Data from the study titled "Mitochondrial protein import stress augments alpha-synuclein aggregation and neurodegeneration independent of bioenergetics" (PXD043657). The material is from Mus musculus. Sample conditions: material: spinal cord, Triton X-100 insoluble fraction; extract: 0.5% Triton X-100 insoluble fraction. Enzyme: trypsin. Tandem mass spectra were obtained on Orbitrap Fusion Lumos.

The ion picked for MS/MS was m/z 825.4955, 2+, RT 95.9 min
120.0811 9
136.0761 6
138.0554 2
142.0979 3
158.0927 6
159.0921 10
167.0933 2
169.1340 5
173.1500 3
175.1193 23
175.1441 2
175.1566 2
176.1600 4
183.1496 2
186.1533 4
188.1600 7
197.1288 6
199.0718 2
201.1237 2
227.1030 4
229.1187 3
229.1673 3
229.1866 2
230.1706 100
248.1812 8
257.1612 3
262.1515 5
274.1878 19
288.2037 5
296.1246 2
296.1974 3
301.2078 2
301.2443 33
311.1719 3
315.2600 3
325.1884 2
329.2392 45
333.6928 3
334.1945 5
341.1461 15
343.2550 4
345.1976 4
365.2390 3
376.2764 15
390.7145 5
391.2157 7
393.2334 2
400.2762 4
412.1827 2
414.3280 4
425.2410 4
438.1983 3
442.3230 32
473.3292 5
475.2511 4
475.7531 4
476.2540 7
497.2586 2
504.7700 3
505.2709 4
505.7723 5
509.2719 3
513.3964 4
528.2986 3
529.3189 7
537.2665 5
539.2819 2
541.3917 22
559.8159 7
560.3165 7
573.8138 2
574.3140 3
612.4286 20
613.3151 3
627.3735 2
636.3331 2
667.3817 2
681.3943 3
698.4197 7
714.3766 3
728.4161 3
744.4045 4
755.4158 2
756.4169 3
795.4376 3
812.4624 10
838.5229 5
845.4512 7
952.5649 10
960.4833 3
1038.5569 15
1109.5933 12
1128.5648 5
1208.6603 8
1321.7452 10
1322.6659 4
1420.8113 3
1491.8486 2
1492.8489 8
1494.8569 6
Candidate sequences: {"(tmt)-VLVAPENPVVEVR": "99%"}
Modifications: a TMT 6/10/11-plex tag on the N-terminus | Elemental formula: C72[13C]4H129N18[15N]O21 | Precursor mass error: +3.0 ppm | Bonds covered: 8 of 12 | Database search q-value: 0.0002 | Observed mass: 1648.976 Da | Order not shown by the fragments: P5-E6, P8-E11
Interpreted peaks: y1 = 175.1193 | y2 = 274.1878 | y6 = 698.4197 | y7 = 812.4624 | y9 = 1038.5569 | y10 = 1109.5933 | y11 = 1208.6603 | y12 = 1321.7452 | b1 = 329.2392 | b2 = 442.3230 | b3 = 541.3917 | b4 = 612.4286 | b6 = 838.5229 | b7 = 952.5649 | y1-NH3 = 158.0927 | y2-NH3 = 257.1612 | y6-NH3 = 681.3943 | y7-NH3 = 795.4376 | a1 = 301.2443 | a2 = 414.3280 | a3 = 513.3964 | internal PV-CO = 169.1340 | internal PV = 197.1288 | internal VE-CO = 201.1237 | internal PE = 227.1030 | internal VE = 229.1187 | internal PVV = 296.1974 | internal NPV = 311.1719 | internal PEN = 341.1461 | internal APEN = 412.1827 | internal PVVE = 425.2410 | internal PENP = 438.1983 | internal PENPV = 537.2665 | internal PENPVV = 636.3331 | whole tag = 230.1706